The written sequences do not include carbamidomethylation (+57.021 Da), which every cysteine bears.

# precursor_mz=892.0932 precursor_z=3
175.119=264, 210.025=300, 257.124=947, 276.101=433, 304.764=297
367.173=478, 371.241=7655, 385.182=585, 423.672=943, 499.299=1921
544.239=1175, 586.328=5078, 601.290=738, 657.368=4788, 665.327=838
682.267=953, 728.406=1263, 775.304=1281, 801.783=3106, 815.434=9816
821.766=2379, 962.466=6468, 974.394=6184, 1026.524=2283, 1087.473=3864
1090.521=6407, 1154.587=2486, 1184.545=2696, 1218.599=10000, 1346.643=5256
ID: M(ox)QGEQANAQLLQQQQM(ox)SAASQPVR, probability 0.99
Modified residues: oxidation on M1 and oxidation on M16
Molecular formula: C107H180N36O40S2
Monoisotopic mass: 2673.2599 Da
Precursor mass error: -0.8 ppm
Matched intensity: 83%
Cleavages seen: 15 of 23
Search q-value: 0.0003
Protein match: Ras-related protein Rab-1 (CHLRE_15g641800v5, A0A2K3CWV9)
Location: 142-165
Ions assigned:
* 1218.599 = y11
* 815.434 = y8
* 371.241 = y3
* 962.466 = y9
* 1090.521 = y10
* 974.394 = b9
* 1346.643 = y12
* 586.328 = y5
* 657.368 = y6
* 1087.473 = b10
* 1154.587 = y11-CH4SO
* 499.299 = y4
* 775.304 = b7
* 728.406 = y7
* 257.124 = internal QQ
* 601.290 = y11-NH3 2+
* 385.182 = internal QQQ
* 276.101 = b2
* 175.119 = y1

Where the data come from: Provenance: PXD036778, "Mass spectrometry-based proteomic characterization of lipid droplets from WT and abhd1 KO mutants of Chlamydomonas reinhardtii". Sample organism: Chlamydomonas reinhardtii. Experimental condition: material: isolated lipid droplets; treatment: nitrogen starvation; genotype: wild type. Proteins were cut into peptides with trypsin. Instrument of acquisition: Q Exactive HF.